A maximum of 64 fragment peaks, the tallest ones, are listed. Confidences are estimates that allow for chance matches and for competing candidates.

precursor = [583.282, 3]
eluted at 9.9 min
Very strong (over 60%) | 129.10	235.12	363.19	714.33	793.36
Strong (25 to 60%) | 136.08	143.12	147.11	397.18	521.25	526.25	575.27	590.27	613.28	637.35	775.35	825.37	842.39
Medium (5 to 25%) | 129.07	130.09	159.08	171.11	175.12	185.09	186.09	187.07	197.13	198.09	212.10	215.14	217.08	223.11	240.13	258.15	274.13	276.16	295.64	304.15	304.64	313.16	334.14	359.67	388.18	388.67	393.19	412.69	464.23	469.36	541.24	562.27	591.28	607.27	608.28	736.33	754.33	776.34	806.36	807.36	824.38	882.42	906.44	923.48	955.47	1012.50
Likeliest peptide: HPTGAGSQGLQTSYSEK
Estimated confidence: confident
Competing matches: none
Modifications: none
Molecular formula: C73H114N22O28
Protein match: Receptor for retinol uptake STRA6 (Stra6, A0A0R4J115)
Protein positions: 233-249
Measured neutral mass: 1746.824 Da
Fragment annotation: 129.07 -> internal-GA | 129.10 -> y1-18 | 130.09 -> y1-17 | 136.08 -> Y immonium | 143.12 -> internal-GL-28 | 147.11 -> y1 | 159.08 -> internal-TG | 171.11 -> internal-GL | 186.09 -> internal-QG | 217.08 -> internal-SE | 235.12 -> b2 | 258.15 -> y2-18 | 276.16 -> y2 | 295.64 -> b7-18^2+ | 304.64 -> b7^2+ | 359.67 -> b8-18^2+ | 363.19 -> y3 | 388.18 -> b9-18^2+ | 388.67 -> b9-17^2+ | 393.19 -> b4 | 397.18 -> b9^2+ | 412.69 -> y7-18^2+ | 464.23 -> b5 | 521.25 -> b6 | 526.25 -> y4 | 562.27 -> y10-17^2+ | 590.27 -> b7-18 | 608.28 -> b7 | 613.28 -> y5 | 714.33 -> y6 | 736.33 -> b8 | 775.35 -> b9-18 | 776.34 -> b9-17 | 793.36 -> b9 | 824.38 -> y7-18 | 825.37 -> y7-17 | 842.39 -> y7 | 906.44 -> b10 | 955.47 -> y8 | 1012.50 -> y9

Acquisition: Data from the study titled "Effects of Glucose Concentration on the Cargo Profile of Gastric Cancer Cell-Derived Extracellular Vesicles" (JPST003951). The analysed material came from Mus musculus. Experimental condition: strain: GAN-KP gastric cancer cells; material: extracellular vesicles from conditioned medium. Digest: trypsin. Acquired on Q Exactive.